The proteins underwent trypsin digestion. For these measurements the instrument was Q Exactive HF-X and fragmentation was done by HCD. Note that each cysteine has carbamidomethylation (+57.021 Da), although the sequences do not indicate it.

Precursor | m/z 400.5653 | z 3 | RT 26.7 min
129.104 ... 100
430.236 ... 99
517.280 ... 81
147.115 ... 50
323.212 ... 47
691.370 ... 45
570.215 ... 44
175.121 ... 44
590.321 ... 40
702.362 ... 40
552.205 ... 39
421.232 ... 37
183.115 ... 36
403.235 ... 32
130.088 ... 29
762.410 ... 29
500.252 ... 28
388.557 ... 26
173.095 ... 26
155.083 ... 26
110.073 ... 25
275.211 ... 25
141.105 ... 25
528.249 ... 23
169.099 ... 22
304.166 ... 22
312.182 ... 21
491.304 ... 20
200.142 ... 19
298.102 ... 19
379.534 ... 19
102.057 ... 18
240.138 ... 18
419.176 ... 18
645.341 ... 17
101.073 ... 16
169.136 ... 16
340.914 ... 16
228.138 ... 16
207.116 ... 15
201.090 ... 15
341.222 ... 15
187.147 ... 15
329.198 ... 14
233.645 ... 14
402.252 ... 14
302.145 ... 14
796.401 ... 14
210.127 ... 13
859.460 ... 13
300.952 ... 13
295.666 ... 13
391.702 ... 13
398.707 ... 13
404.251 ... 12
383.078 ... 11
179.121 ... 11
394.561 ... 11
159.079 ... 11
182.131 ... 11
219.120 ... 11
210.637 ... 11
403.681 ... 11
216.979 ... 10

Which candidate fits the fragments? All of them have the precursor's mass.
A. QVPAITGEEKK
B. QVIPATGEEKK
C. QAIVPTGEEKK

B fits best. Matched b and y ions: 7 for A, 11 for B and 6 for C.

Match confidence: almost certain, 99%
Marked peaks: 147.12: y1 | 275.21: y2 | 404.25: y3 | 590.32: y5 | 295.67: y5^2+ | 691.37: y6 | 762.41: y7 | 859.46: y8 | 430.24: y8^2+ | 228.14: b2 | 341.22: b3 | 129.10: y1-H2O | 130.09: y1-NH3 | 421.23: y8-H2O^2+ | 210.13: b2-H2O | 323.21: b3-H2O | 491.30: b5-H2O | 101.07: a1 | 200.14: a2 | 394.56: precursor-H2O^3+ | 102.06: immonium E